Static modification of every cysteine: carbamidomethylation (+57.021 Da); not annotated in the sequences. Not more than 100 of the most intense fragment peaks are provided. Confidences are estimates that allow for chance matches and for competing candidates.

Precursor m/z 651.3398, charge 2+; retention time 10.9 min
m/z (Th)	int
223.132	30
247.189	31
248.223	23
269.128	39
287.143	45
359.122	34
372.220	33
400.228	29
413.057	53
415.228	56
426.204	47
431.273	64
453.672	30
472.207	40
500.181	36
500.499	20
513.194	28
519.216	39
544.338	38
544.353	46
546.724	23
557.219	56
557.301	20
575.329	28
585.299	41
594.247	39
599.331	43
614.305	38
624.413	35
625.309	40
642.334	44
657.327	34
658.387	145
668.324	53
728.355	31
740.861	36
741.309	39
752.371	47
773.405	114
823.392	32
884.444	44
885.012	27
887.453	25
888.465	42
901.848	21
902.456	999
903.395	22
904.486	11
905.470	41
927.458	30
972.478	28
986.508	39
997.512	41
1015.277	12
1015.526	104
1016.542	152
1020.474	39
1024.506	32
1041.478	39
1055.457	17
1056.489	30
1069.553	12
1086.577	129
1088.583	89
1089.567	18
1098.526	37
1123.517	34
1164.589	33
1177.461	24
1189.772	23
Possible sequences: {"NTAIEDGGIGQVK": "confident, 99%"}
Elemental formula: C54H92N16O21
Mass error: +2.1 ppm
Explained intensity: 47%
Cleavages seen: 7 of 12
Neutral mass: 1300.665 Da
Fragment matches: 902.456: y9; 658.387: y7; 1086.577: y11; 773.405: y8; 1015.526: y10; 544.353: y5; 884.444: y9-H2O; 642.334: precursor-H2O²⁺; 997.512: y10-H2O; 269.128: b3-H2O; 741.309: b8-NH3; 359.122: EDGG internal; 1056.489: b11; 1069.553: y11-NH3

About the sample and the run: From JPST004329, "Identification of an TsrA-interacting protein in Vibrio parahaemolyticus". Sample details: organism: Vibrio parahaemolyticus; strain: RIMD2210633. The protease here was trypsin.